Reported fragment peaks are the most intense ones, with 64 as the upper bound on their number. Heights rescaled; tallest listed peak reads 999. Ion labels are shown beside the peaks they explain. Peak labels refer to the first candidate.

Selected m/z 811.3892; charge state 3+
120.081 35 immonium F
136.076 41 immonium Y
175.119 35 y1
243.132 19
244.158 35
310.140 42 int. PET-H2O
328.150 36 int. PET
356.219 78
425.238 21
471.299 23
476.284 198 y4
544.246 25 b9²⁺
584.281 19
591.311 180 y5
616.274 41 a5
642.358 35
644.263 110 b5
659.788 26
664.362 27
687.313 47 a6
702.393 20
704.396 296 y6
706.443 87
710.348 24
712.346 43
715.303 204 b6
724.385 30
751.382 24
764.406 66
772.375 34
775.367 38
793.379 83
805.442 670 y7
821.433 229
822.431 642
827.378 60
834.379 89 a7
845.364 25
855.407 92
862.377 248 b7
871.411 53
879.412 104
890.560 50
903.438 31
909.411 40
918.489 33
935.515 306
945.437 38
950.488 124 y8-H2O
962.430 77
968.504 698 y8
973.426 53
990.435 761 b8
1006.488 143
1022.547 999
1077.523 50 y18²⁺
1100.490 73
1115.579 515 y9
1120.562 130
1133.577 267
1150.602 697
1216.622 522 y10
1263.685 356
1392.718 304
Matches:
* YDDIHAFQPETFYTLDTSIR (prob. 0.99)
Mods: none; Molecular formula: C111H158N26O36; Monoisotopic mass: 2431.1332 Da; Explained intensity: 47%; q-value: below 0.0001

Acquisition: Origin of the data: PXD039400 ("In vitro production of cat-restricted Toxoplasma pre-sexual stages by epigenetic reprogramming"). Species listed for the study: Homo sapiens and Toxoplasma gondii RH. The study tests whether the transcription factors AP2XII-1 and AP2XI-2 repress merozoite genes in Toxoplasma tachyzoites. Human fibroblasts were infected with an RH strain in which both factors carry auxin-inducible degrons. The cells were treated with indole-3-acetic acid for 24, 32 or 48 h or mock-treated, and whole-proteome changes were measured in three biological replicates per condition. Conditions of this sample: strain: RH AP2XII-1 mAID / AP2XI-2 mAID; material: infected human foreskin fibroblast cells; genotype: AP2XII-1 and AP2XI-2 conditional double knockdown (auxin-inducible degron); treatment: indole-3-acetic acid (AP2 depletion); time: 48 h; medium: DMEM with 10% fetal bovine serum. Cleavage enzyme: trypsin. Tandem mass spectra were obtained on Q Exactive HF.